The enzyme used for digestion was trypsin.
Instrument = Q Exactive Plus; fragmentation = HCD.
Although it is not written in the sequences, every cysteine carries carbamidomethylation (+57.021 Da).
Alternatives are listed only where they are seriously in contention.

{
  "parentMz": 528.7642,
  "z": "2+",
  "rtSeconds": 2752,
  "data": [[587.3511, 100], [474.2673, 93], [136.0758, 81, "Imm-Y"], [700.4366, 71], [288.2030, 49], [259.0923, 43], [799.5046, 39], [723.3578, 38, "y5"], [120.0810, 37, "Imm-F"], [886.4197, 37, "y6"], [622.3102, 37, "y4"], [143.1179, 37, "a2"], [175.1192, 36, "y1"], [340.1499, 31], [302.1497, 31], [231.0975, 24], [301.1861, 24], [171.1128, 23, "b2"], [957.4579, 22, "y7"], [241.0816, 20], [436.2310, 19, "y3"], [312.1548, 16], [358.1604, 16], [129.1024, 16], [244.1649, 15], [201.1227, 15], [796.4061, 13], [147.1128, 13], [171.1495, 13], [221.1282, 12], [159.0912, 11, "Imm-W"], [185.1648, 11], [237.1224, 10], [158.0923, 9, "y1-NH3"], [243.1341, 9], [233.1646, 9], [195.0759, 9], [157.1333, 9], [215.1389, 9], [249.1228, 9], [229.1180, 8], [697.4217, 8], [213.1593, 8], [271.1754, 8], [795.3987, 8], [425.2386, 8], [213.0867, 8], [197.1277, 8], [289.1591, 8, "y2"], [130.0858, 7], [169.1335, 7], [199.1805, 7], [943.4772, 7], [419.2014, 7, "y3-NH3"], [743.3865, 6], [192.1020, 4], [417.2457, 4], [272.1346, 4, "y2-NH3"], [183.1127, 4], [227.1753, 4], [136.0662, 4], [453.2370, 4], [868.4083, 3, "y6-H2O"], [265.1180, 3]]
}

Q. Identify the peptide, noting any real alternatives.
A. VAYTWFNR (confident, 99%)

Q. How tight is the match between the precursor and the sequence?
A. The error is -4.7 ppm, given a calculated m/z of 528.7667.

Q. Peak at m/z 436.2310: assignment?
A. The ion at m/z 436.2310 is y3, corresponding to the last 3 residues (FNR), charge 1+.